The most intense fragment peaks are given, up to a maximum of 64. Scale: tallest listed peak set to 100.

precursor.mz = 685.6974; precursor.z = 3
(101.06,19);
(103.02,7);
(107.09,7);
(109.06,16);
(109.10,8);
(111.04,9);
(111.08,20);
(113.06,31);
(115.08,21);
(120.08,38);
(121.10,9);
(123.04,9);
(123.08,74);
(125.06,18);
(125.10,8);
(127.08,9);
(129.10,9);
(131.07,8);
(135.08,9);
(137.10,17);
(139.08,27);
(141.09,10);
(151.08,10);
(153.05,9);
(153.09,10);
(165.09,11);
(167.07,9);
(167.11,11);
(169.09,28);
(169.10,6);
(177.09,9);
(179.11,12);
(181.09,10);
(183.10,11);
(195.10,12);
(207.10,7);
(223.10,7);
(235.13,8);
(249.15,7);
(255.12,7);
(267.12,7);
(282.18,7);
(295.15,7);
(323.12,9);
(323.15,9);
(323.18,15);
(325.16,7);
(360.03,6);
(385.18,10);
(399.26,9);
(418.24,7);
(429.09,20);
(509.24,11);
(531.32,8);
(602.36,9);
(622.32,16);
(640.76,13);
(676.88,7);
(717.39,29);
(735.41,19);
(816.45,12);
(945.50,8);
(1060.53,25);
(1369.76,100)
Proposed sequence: [+26.0157]-ENAPAIIFIDEVDAIATAR
Estimated confidence: 85%
Monoisotopic mass: 2054.0684 Da; Share of listed intensity explained: 19%; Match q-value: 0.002; Neutral mass: 2054.070 Da
Interpreted peaks:
(101.06,19) <unassigned>;
(103.02,7) <unassigned>;
(107.09,7) <unassigned>;
(109.06,16) <unassigned>;
(109.10,8) <unassigned>;
(111.04,9) <unassigned>;
(111.08,20) <unassigned>;
(113.06,31) <unassigned>;
(115.08,21) <unassigned>;
(120.08,38) <imm F>;
(121.10,9) <unassigned>;
(123.04,9) <unassigned>;
(123.08,74) <unassigned>;
(125.06,18) <unassigned>;
(125.10,8) <unassigned>;
(127.08,9) <unassigned>;
(129.10,9) <unassigned>;
(131.07,8) <unassigned>;
(135.08,9) <unassigned>;
(137.10,17) <unassigned>;
(139.08,27) <unassigned>;
(141.09,10) <unassigned>;
(151.08,10) <unassigned>;
(153.05,9) <unassigned>;
(153.09,10) <unassigned>;
(165.09,11) <unassigned>;
(167.07,9) <unassigned>;
(167.11,11) <unassigned>;
(169.09,28) <unassigned>;
(169.10,6) <unassigned>;
(177.09,9) <unassigned>;
(179.11,12) <unassigned>;
(181.09,10) <unassigned>;
(183.10,11) <unassigned>;
(195.10,12) <unassigned>;
(207.10,7) <unassigned>;
(223.10,7) <unassigned>;
(235.13,8) <unassigned>;
(249.15,7) <unassigned>;
(255.12,7) <unassigned>;
(267.12,7) <unassigned>;
(282.18,7) <unassigned>;
(295.15,7) <unassigned>;
(323.12,9) <unassigned>;
(323.15,9) <unassigned>;
(323.18,15) <unassigned>;
(325.16,7) <unassigned>;
(360.03,6) <unassigned>;
(385.18,10) <unassigned>;
(399.26,9) <unassigned>;
(418.24,7) <y4>;
(429.09,20) <unassigned>;
(509.24,11) <b5>;
(531.32,8) <y5>;
(602.36,9) <y6>;
(622.32,16) <b6>;
(640.76,13) <unassigned>;
(676.88,7) <unassigned>;
(717.39,29) <y7>;
(735.41,19) <b7>;
(816.45,12) <y8>;
(945.50,8) <y9>;
(1060.53,25) <y10>;
(1369.76,100) <unassigned>

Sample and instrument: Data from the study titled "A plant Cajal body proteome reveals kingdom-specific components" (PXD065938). This one is from Nicotiana benthamiana. Recorded for this sample: material: leaf nuclear fractions and isolated Cajal bodies; extract: fluorescence-activated sorted nuclei and particles, crosslink reversed; method: label-free, Orbitrap Exploris 480, top20 HCD; pooled peak list. Cleaved with trypsin. Where isotope peaks gave a fragment's charge, it was converted to its singly charged m/z.